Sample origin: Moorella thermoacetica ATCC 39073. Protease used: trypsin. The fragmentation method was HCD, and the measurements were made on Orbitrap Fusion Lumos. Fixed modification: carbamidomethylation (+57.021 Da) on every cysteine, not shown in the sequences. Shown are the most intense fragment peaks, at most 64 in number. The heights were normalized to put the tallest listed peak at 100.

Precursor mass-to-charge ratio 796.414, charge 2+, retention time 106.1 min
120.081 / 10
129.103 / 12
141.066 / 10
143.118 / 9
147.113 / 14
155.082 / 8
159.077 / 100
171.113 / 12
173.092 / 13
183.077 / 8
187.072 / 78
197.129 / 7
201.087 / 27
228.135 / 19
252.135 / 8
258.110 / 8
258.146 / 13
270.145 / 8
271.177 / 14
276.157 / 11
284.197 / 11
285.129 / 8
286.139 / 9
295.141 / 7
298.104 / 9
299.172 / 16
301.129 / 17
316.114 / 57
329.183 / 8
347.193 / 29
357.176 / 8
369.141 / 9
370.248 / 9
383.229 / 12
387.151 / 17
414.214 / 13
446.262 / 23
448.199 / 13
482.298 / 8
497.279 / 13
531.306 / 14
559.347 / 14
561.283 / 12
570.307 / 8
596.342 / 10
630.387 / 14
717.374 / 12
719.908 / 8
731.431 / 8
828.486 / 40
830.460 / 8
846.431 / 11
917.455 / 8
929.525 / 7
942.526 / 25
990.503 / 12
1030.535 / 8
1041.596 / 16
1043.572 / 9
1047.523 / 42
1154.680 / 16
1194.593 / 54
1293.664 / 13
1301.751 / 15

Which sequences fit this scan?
{"GLGAVFGGSLSDLWGR": "99%"}

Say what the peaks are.
531.31	y4
990.50	y9
1047.52	y10
1194.59	y11
1293.66	y12
171.11	b2
228.14	b3
299.17	b4
143.12	a2
271.18	a4
120.08	imm F

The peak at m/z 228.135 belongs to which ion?
It is b3 at m/z 228.135: the first 3 residues (GLG), charge 1+.

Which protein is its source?
Major facilitator superfamily MFS_1 (Moth_2413, Q2RFU4), residues 67 to 82; it is shared, with other genes numbering 2.